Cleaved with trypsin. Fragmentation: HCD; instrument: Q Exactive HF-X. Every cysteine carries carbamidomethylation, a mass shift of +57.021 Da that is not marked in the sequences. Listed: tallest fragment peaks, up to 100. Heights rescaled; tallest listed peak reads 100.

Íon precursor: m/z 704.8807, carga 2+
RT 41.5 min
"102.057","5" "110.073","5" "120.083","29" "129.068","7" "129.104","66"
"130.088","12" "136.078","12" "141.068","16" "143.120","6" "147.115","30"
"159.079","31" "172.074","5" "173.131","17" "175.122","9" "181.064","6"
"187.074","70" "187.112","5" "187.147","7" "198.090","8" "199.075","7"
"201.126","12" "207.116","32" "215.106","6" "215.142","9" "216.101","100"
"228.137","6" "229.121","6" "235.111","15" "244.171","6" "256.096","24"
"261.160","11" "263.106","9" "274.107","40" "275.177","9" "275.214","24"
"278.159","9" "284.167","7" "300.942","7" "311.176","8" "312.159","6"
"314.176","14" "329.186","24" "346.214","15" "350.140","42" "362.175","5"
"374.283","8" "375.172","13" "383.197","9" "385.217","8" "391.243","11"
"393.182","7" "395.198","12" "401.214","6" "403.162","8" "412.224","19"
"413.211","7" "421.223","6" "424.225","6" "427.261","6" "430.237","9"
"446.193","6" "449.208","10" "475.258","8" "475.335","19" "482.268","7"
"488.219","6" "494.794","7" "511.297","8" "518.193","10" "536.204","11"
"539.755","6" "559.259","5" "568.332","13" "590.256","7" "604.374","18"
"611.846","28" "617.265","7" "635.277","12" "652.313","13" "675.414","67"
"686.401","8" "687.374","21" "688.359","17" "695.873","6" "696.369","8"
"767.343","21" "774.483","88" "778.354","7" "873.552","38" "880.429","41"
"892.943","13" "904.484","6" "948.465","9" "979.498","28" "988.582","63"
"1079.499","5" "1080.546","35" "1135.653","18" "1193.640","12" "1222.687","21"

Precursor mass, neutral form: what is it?
The value is 1407.747 Da, the product of (m/z − 1.00728) and 2.

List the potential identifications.
GESFDVVAETVKK [99%]

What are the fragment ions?
y7 = 774.48 | b2 = 187.07 | y6 = 675.41 | y1-H2O = 129.10 | y9 = 988.58 | SFD internal = 350.14 | b3 = 274.11 | y8 = 873.55 | SF-CO internal = 207.12 | a2 = 159.08 | y1 = 147.12 | imm(F) = 120.08 | y11++ = 611.85 | y2 = 275.21 | b3-H2O = 256.10 | y11 = 1222.69 | y4 = 475.34 | y10 = 1135.65 | y5 = 604.37 | TV-CO internal = 173.13 | SF internal = 235.11 | DVV internal = 314.18 | y10++ = 568.33 | TV internal = 201.13 | y1-NH3 = 130.09 | b6 = 635.28 | b5 = 536.20 | b5-H2O = 518.19 | SFDV internal = 449.21 | FD internal = 263.11 | p-NH3++ = 696.37 | y3 = 374.28 | DVVA internal = 385.22 | b6-H2O = 617.27 | y9++ = 494.79 | p-H2O++ = 695.87 | DV internal = 215.11 | DV-CO internal = 187.11 | imm(E) = 102.06 | FDV internal = 362.18
Probable second peptide in the scan: TNLTVLDNNYNK/2 at m/z 704.87, with b2 = 216.10 | y2 = 261.16 | b3 = 329.19 | y3 = 424.23 | b4 = 430.24 | y5 = 652.31 | y6 = 767.34 | y7 = 880.43 | y8 = 979.50 | y9 = 1080.55 | y10 = 1193.64